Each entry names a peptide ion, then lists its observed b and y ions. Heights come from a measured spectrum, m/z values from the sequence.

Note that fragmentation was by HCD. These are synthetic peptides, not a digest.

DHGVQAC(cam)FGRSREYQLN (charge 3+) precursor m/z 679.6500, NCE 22
ion 892.9285: 100.0 y15++
ion 253.0931: 56.6 b2
ion 814.8835: 23.5 y13++
ion 133.0608: 15.9 y1
ion 864.4177: 13.1 y14++
ion 952.9446: 12.0 b16++
ion 750.8417: 8.2 b13++
ion 750.8542: 8.2 y12++
ion 310.1146: 7.4 b3
ion 409.1830: 6.9 b4
ion 455.2249: 3.1 y7++

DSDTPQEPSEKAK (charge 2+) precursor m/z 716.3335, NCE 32
ion 1013.5262: 100.0 y9
ion 507.2667: 92.3 y9++
ion 659.3723: 63.6 y6
ion 419.1409: 36.8 b4
ion 557.7906: 27.9 y10++
ion 318.0932: 26.2 b3
ion 788.4149: 19.8 y7
ion 203.0663: 12.7 b2
ion 916.4734: 8.5 y8
ion 218.1499: 8.5 y2
ion 346.2449: 7.9 y3
ion 658.8201: 7.5 y12++
ion 147.1128: 6.1 y1
ion 615.3041: 5.4 y11++
ion 773.2948: 5.3 b7
ion 1114.5739: 5.0 y10
ion 562.3195: 3.0 y5
ion 1229.6008: 2.9 y11
ion 1285.5543: 2.7 b12
ion 475.2875: 2.4 y4
ion 458.7404: 2.4 y8++
ion 644.2522: 2.0 b6
ion 516.1936: 1.2 b5
ion 1086.4222: 0.7 b10

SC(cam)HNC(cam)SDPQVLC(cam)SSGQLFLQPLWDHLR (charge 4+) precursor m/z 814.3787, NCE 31
ion 936.5050: 100.0 y7
ion 861.2614: 61.5 b7
ion 543.6900: 34.3 b9++
ion 1064.5636: 26.0 y8
ion 593.2242: 24.6 b10++
ion 1177.6477: 24.5 y9
ion 1035.5331: 23.3 y17++
ion 1086.3728: 23.2 b9
ion 726.3682: 17.1 y5
ion 1324.7161: 16.6 y10
ion 978.9911: 16.2 y16++
ion 175.1190: 13.9 y1
ion 468.7561: 13.2 y7++
ion 540.2889: 6.5 y4
ion 425.2619: 6.2 y3
ion 1437.8002: 5.9 y11
ion 811.9437: 5.3 y13++
ion 649.7662: 5.1 b11++
ion 1085.0673: 4.9 y18++
ion 855.4597: 4.7 y14++
ion 431.1343: 4.2 b7++
ion 659.2025: 4.1 b5
ion 662.8617: 4.0 y10++
ion 499.1718: 3.7 b4
ion 288.2030: 3.5 y2

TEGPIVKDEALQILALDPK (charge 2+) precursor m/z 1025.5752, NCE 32
ion 244.1656: 100.0 y2
ion 1453.8260: 11.6 y13
ion 1325.7311: 11.3 y12
ion 1806.9847: 10.7 b17
ion 641.3379: 9.5 b12++
ion 543.3137: 9.1 y5
ion 597.3243: 7.9 b6
ion 147.1128: 7.6 y1
ion 359.1925: 7.2 y3
ion 498.2558: 7.0 b5
ion 1153.6100: 6.2 b11
ion 910.5300: 6.1 y17++
ion 472.2766: 5.9 y4
ion 1281.6685: 5.9 b12
ion 1394.7526: 5.5 b13
ion 656.3978: 5.2 y6
ion 1010.6245: 4.7 y9
ion 897.5404: 4.4 y8
ion 1040.5259: 4.0 b10
ion 697.8799: 4.0 b13++
ion 969.4888: 3.9 b9
ion 1552.8945: 3.8 y14
ion 769.4818: 3.8 y7
ion 288.1190: 3.4 b3
ion 840.4462: 3.4 b8
ion 1578.8738: 2.9 b15
ion 1507.8367: 2.8 b14
ion 231.0975: 2.6 b2
ion 1081.6616: 2.5 y10
ion 882.0193: 2.4 y16++
ion 1691.9578: 2.4 b16
ion 727.4167: 2.3 y13++
ion 385.1718: 1.6 b4
ion 776.9509: 1.4 y14++
ion 577.3086: 1.3 b11++
ion 725.4192: 1.2 b7

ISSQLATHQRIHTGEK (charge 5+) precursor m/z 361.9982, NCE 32
ion 147.1128: 100.0 y1
ion 553.2967: 80.2 y9++
ion 484.7672: 64.9 y8++
ion 434.2245: 61.0 y4
ion 369.2002: 60.2 y9+++
ion 639.3391: 55.9 y11++
ion 201.1234: 55.8 b2
ion 333.1768: 46.5 y3
ion 603.8206: 45.4 y10++
ion 402.8828: 40.3 y10+++
ion 416.2140: 34.3 b4
ion 426.5618: 27.6 y11+++
ion 571.2834: 26.6 y5
ion 420.7379: 19.9 y7++
ion 695.8811: 16.1 y12++
ion 342.6874: 13.3 y6++
ion 684.3675: 13.0 y6
ion 968.5272: 11.7 y8
ion 276.1554: 10.3 y2
ion 167.0921: 8.6 y3++
ion 529.2980: 8.4 b5
ion 286.1454: 7.4 y5++
ion 288.1554: 7.1 b3
ion 458.2530: 6.5 b12+++
ion 618.3464: 6.4 b11++

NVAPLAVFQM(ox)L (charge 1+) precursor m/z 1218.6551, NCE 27
ion 934.5067: 100.0 y8
ion 665.3981: 65.9 b7
ion 566.3297: 39.1 b6
ion 554.2643: 38.4 y4
ion 1005.5438: 35.1 y9
ion 812.4665: 23.7 b8
ion 279.1373: 21.2 y2
ion 653.3327: 18.6 y5
ion 1087.5604: 17.6 b10
ion 724.3698: 17.4 y6
ion 940.5251: 17.0 b9
ion 407.1959: 16.4 y3
ion 285.1557: 11.0 b3
ion 495.2926: 10.6 b5
ion 214.1186: 6.1 b2
ion 382.2085: 2.0 b4

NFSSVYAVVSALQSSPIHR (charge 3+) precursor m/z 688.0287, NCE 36
ion 1095.5906: 100.0 y10
ion 696.3787: 72.0 y6
ion 1194.6589: 70.2 y11
ion 824.4373: 64.7 y7
ion 262.1186: 47.7 b2
ion 937.5214: 46.9 y8
ion 1008.5585: 35.9 y9
ion 522.3147: 34.4 y4
ion 175.1190: 33.7 y1
ion 1293.7274: 25.1 y12
ion 609.3467: 23.2 y5
ion 1364.7645: 16.0 y13
ion 312.1779: 11.1 y2
ion 349.1506: 5.0 b3
ion 548.2989: 4.3 y10++
ion 1527.8278: 3.3 y14

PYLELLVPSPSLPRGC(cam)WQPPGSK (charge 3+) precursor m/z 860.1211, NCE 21
ion 875.9383: 100.0 y16++
ion 828.4866: 28.9 b7
ion 925.4725: 27.1 y17++
ion 729.4182: 20.2 b6
ion 982.0145: 19.9 y18++
ion 616.3341: 13.0 b5
ion 503.2500: 9.4 b4
ion 1038.5566: 8.2 y19++
ion 261.1234: 7.2 b2
ion 1103.0779: 7.0 y20++
ion 374.2074: 6.4 b3
ion 1159.6199: 5.1 y21++
ion 485.2718: 3.0 y5
ion 983.5164: 2.5 b17++
ion 827.4119: 2.1 y15++
ion 783.8959: 2.0 y14++
ion 1047.5457: 1.0 b18++

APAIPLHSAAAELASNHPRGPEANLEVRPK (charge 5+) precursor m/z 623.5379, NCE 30
ion 169.0972: 100.0 b2
ion 731.9099: 81.3 y13++
ion 628.3777: 53.5 y5
ion 900.9768: 47.2 y16++
ion 499.3351: 46.2 y4
ion 936.4954: 44.1 y17++
ion 240.1343: 38.6 b3
ion 805.4227: 31.9 y23+++
ion 800.4393: 31.0 y14++
ion 851.1090: 22.2 y24+++
ion 752.7330: 18.8 y21+++
ion 993.0374: 18.8 y18++
ion 857.4608: 18.5 y15++
ion 921.1546: 17.8 y26+++
ion 776.4120: 16.7 y22+++
ion 741.4617: 16.5 y6
ion 662.3607: 16.4 y18+++
ion 624.6660: 16.0 y17+++
ion 353.2183: 13.8 b4
ion 244.1656: 13.0 y2
ion 729.0540: 12.8 y20+++
ion 1128.5958: 11.7 y21++
ion 1057.5587: 11.2 y19++
ion 147.1128: 10.9 y1
ion 600.9870: 9.9 y16+++
ion 1207.6304: 9.3 y23++
ion 371.2345: 8.9 y6++
ion 428.2560: 8.7 y7++
ion 465.2638: 8.7 b10++
ion 1129.6000: 8.2 b12
ion 1093.0773: 8.1 y20++
ion 855.5047: 7.6 y7
ion 565.3036: 7.6 b12++
ion 872.4490: 7.2 b26+++
ion 429.7452: 7.0 b9++
ion 705.3749: 6.1 y19+++
ion 394.2267: 5.4 b8++
ion 753.7258: 5.2 b23+++
ion 683.3835: 5.2 y12++
ion 926.5418: 4.9 y8
ion 826.4312: 4.5 b17++
ion 400.2667: 4.2 y3
ion 551.2899: 3.9 b17+++
ion 463.7745: 3.7 y8++
ion 730.0468: 3.7 b22+++
ion 350.7107: 3.6 b7++